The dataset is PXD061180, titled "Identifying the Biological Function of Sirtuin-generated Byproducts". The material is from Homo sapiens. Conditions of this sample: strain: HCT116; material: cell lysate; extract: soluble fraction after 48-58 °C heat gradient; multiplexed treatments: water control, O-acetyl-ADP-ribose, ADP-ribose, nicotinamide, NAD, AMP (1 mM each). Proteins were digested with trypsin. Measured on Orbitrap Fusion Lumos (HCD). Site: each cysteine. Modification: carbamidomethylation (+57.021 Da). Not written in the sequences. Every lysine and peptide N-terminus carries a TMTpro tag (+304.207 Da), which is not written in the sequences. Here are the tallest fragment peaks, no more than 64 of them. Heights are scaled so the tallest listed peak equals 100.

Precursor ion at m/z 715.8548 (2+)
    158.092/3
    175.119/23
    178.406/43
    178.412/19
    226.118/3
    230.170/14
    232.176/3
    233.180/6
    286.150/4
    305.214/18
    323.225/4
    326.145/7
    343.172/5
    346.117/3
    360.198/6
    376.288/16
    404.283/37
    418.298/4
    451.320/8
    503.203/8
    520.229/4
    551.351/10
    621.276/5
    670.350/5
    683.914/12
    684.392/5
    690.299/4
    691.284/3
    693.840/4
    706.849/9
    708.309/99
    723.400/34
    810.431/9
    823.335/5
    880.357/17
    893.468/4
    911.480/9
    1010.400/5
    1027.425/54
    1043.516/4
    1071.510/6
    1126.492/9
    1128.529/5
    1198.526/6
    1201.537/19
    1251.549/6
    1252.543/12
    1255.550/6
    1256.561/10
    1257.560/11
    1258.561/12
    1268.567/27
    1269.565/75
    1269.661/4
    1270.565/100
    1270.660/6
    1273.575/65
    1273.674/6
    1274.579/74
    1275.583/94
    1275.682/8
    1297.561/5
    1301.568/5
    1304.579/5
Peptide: VFGDSTCGQR, 0.99
Mods: only the fixed ones
Theoretical neutral mass: 1429.6945 Da
Error: +0.4 ppm
Explained intensity: 37%
Cleavages seen: 9 of 9
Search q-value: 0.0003
Protein match: Sterol carrier protein 2 (SCP2, P22307)
Protein positions: 65-74
Precursor neutral mass: 1429.695 Da
Termini: one end was not made by the enzyme
Annotated peaks: y1 +R at 175.119; y3 +GQ at 360.198; y4 +C at 520.229; y5 +T at 621.276; y6 +S at 708.309; y7 +D at 823.335; y8 +G at 880.357; y9 +F at 1027.425; b1 +V at 404.283; b2 +F at 551.351; b4 +GD at 723.400; b5 +S at 810.431; b6 +T at 911.480; b7 +C at 1071.510; b8 +G at 1128.529; y1-NH3 at 158.092; y2-NH3 at 286.150; y3-NH3 at 343.172; y4-NH3 at 503.203; y6-H2O at 690.299; y6-NH3 at 691.284; y9-NH3 at 1010.400; b6-H2O at 893.468; a1 at 376.288; a7 at 1043.516; prec-H2O++ at 706.849; int. CGQ at 346.117; whole tag at 305.214